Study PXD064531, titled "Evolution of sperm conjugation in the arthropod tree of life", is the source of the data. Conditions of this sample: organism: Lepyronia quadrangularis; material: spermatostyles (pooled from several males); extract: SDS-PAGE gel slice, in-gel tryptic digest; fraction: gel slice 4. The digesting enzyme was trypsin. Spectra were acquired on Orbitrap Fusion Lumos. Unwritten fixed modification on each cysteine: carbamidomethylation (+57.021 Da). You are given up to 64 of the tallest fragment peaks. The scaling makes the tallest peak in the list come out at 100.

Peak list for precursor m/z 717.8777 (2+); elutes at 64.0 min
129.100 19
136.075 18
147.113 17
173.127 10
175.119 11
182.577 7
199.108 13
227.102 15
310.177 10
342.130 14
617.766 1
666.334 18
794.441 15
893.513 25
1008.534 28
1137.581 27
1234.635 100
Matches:
1) LSPEDVKDQIYK - 0.99
Mods: none; Calculated monoisotopic mass: 1433.7402 Da; Precursor error: +0.4 ppm; Explained intensity: 84%; Backbone bonds with an ion: 7 of 11; Protein: Small ribosomal subunit protein uS15 (g.372, A0A1B6F7E0); Precursor neutral mass: 1433.741 Da
Peaks accounted for: imm. Y 136.075; y1 147.113; a2 173.127; internal PE-CO 199.108; internal PE 227.102; y2 310.177; internal PED 342.130; y6 794.441; y7 893.513; y8 1008.534; y9 1137.581; y10 1234.635